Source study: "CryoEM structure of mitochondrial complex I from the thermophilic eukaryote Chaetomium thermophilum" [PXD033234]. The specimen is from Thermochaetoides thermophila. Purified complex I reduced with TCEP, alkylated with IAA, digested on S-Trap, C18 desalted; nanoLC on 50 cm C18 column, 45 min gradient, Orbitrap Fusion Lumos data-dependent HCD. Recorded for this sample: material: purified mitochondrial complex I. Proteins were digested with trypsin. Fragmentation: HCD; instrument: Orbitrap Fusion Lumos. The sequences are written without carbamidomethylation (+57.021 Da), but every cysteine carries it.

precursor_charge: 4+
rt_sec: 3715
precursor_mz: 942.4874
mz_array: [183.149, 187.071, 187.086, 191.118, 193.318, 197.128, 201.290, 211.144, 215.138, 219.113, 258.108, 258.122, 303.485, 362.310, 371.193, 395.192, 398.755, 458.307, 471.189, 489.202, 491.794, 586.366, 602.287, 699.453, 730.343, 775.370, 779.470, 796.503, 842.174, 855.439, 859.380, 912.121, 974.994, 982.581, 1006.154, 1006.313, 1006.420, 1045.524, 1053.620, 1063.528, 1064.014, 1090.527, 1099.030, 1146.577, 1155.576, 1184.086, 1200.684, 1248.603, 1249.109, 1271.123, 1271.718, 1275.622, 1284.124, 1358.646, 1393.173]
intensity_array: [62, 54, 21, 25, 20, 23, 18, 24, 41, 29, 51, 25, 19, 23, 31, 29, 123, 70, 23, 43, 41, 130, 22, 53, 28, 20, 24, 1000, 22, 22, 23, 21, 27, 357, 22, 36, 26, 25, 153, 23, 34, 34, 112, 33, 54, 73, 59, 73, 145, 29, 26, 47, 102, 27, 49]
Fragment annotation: [(458.307, "y4"), (586.366, "y5"), (699.453, "y6"), (796.503, "y7"), (398.755, "y7²⁺"), (982.581, "y8"), (491.794, "y8²⁺"), (1053.620, "y9"), (1200.684, "y10"), (1271.718, "y11"), (489.202, "b4"), (602.287, "b5"), (730.343, "b6"), (859.380, "b7"), (1099.030, "b19²⁺"), (1155.576, "b20²⁺"), (1184.086, "b21²⁺"), (1248.603, "b22²⁺"), (1284.124, "b23²⁺"), (1393.173, "b25²⁺"), (779.470, "y7-NH3"), (471.189, "b4-H2O"), (974.994, "b17-NH3²⁺"), (1090.527, "b19-NH3²⁺"), (1146.577, "b20-H2O²⁺"), (1275.622, "b23-NH3²⁺"), (215.138, "a2"), (183.149, "internal-PI-CO"), (187.071, "internal-EG"), (191.118, "internal-AF-CO"), (211.144, "internal-PI"), (219.113, "internal-AF"), (258.108, "internal-QE"), (258.122, "internal-AW"), (371.193, "internal-LQE"), (1249.109, "b22²⁺ isotope")]
Suggested sequence: EIDMLQELTKQVEGHTICALGEAFAWPIQGLIR, confident
Modifications: only the fixed ones; Molecular formula: C168H268N44O50S2; Calculated monoisotopic mass: 3765.9222 Da; Precursor error: -0.5 ppm; Matched intensity: 88%; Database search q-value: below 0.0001; From protein: NADH dehydrogenase [ubiquinone] flavoprotein 1, mitochondrial (CTHT_0040970, G0SA46); Species: Chaetomium thermophilum; Order not fixed by the main ion series: E1-M4, L8-A19, G30-R33